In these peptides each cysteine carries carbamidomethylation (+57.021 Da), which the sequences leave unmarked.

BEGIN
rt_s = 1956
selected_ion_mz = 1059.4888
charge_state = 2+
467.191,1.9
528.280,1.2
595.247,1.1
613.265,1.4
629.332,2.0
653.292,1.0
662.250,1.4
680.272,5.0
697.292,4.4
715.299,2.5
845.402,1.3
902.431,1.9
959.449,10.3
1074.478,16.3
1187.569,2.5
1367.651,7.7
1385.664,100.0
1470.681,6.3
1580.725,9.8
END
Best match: TGTANQCPTIDGGSETFSFK (fairly high, 90%)
Modifications: only the fixed ones; Calculated monoisotopic mass: 2116.9371 Da; Matched intensity: 80%; Bond coverage: 8 of 19; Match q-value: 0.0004; Measured neutral mass: 2116.963 Da; Peptide ends: one end was not made by the enzyme
Peak annotations: 1385.664 [y13]; 1074.478 [y10]; 959.449 [y9]; 1367.651 [y13-H2O]; 1187.569 [y11]; 629.332 [y5]; 902.431 [y8]; 845.402 [y7]; 528.280 [y4]

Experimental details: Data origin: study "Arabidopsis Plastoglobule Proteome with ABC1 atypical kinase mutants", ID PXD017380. Derived from Arabidopsis thaliana. Protein digestion was performed with trypsin. Instrument for these spectra: Q Exactive.